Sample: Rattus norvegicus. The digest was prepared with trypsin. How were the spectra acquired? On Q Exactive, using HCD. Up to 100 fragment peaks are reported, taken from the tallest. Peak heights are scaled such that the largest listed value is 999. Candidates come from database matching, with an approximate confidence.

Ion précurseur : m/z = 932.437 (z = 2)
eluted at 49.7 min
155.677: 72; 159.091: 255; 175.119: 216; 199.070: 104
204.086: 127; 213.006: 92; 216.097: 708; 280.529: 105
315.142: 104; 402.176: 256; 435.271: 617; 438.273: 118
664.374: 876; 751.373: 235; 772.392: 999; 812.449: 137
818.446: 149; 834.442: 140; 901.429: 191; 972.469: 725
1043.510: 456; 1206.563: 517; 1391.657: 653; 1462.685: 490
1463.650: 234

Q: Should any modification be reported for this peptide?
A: The answer is no.

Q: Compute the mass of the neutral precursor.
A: From (m/z − 1.00728) × 2 we get 1862.859 Da.

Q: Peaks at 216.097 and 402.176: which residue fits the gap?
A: For a gap of 186.079, the match is tryptophan (W), with residue mass 186.079.

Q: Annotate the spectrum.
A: 159.091: Imm-W | 175.119: y1 | 199.070: b2-NH3 | 216.097: b2 | 315.142: int(QW) | 402.176: b3 | 772.392: y6 | 901.429: y7 | 972.469: y8 | 1043.510: y9 | 1206.563: y10 | 1391.657: y13 | 1462.685: y14

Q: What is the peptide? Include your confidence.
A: SQWAGGAYAAEPEENKR
Match confidence: 99%

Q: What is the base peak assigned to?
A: The ion at m/z 772.392 is y6, corresponding to the last 6 residues (PEENKR), charge 1+.

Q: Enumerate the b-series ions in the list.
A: b2 and b3.

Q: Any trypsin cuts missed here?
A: 1, on the C-terminal side of K16.